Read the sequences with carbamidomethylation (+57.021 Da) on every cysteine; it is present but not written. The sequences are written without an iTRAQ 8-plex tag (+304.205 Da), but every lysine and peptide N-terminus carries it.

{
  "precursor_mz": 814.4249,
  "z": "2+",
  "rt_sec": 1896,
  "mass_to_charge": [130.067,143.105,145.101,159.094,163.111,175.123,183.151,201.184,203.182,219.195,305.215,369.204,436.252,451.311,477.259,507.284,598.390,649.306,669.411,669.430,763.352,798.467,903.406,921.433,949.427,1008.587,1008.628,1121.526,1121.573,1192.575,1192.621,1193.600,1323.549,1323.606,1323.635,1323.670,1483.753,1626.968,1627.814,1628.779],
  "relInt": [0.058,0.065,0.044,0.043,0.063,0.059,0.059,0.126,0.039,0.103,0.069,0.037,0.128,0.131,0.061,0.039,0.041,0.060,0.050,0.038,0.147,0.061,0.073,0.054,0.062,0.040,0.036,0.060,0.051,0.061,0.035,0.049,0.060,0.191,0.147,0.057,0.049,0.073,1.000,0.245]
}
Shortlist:
1) MASMMEQVQIR (low, 60%)
Matched peaks: b9-NH3 = 1323.606, b1 = 436.252, tag ion = 305.215, y10 = 1192.575, y9 = 1121.526, b2 = 507.284

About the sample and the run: Sampled organism(s): Arachis hypogaea. Experimental condition: run type: fraction series; material: shell; extract: high-pH reversed-phase peptide fraction; itraq channels: mixed treatment conditions. Digestion enzyme: trypsin. The instrument used was TripleTOF 5600.